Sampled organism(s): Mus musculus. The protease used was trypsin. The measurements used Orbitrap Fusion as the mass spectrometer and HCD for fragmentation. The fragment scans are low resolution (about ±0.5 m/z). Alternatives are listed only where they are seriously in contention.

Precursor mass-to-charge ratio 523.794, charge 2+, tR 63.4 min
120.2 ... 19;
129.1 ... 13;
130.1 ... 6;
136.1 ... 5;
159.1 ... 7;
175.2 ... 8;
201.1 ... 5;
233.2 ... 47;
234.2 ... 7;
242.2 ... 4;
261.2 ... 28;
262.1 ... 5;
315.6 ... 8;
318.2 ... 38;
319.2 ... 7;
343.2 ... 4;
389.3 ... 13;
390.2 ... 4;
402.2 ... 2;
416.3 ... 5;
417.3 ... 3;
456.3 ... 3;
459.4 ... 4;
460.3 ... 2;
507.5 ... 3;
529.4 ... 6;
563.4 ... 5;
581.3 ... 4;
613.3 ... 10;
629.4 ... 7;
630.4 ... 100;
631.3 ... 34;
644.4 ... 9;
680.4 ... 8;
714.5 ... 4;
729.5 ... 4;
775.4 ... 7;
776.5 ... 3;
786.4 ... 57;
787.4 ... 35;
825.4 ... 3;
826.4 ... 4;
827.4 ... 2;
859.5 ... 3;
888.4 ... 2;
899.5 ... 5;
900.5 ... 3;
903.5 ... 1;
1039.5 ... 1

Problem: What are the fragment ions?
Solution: 175.2 -> y1 | 402.2 -> y3 | 630.4 -> y5 | 315.6 -> y5 2+ | 729.5 -> y6 | 786.4 -> y7 | 899.5 -> y8 | 261.2 -> b2 | 318.2 -> b3 | 417.3 -> b4 | 613.3 -> y5-NH3 | 233.2 -> a2 | 389.3 -> a4 | 631.3 -> y5 iso1 | 787.4 -> y7 iso1 | 900.5 -> y8 iso1

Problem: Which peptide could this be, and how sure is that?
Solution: {"FLGVPMNLR": 0.99}

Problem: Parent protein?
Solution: PR domain zinc finger protein 14 (Prdm14, E9Q3T6), residues 362 to 370.

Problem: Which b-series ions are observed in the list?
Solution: b2, b3 and b4.